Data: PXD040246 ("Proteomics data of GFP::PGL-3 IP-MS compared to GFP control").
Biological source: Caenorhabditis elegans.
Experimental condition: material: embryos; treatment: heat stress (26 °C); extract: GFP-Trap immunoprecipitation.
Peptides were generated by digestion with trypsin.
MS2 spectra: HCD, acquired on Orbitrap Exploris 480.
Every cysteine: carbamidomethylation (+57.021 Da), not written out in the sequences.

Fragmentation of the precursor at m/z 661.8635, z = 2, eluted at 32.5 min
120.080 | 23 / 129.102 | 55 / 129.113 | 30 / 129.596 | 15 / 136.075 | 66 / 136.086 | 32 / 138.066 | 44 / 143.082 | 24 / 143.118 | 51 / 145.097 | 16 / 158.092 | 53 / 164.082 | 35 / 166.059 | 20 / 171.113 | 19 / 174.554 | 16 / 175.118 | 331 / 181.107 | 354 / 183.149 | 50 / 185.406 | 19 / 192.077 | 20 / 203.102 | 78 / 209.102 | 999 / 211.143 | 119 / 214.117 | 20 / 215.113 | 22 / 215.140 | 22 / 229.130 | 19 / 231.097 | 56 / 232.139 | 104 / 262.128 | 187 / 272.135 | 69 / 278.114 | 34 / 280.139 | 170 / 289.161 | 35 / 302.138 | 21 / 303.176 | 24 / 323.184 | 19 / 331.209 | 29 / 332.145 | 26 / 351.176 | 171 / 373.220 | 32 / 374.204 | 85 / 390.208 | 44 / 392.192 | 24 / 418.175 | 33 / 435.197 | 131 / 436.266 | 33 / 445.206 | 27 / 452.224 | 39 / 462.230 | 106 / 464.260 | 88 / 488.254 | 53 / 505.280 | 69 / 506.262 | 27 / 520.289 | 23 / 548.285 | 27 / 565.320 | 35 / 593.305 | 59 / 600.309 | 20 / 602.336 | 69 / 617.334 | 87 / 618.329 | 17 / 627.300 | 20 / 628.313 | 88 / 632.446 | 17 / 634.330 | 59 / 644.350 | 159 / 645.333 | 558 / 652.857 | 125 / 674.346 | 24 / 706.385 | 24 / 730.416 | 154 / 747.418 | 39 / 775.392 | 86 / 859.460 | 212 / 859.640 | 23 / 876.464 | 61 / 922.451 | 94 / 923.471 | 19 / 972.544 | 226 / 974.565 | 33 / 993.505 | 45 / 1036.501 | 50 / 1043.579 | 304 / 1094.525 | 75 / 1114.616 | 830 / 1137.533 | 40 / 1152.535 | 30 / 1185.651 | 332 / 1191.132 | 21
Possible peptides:
1. HAAALELNISGAR [99%]
PTMs: none; Calculated monoisotopic mass: 1321.7102 Da; Precursor error: +1.7 ppm; Measured neutral mass: 1321.712 Da; Residues whose order the peaks leave open: N8-I9, G11-A12
Ions assigned: 175.118 y1 | 303.176 y3 | 390.208 y4 | 617.334 y6 | 730.416 y7 | 859.460 y8 | 972.544 y9 | 1043.579 y10 | 1114.616 y11 | 1185.651 y12 | 209.102 b2 | 280.139 b3 | 351.176 b4 | 464.260 b5 | 593.305 b6 | 706.385 b7 | 158.092 y1-NH3 | 229.130 y2-NH3 | 600.309 y6-NH3 | 262.128 b3-H2O | 181.107 a2 | 323.184 a4 | 436.266 a5 | 652.857 prec-H2O²⁺ | 143.082 internal AA | 214.117 internal AAA | 129.113 R immonium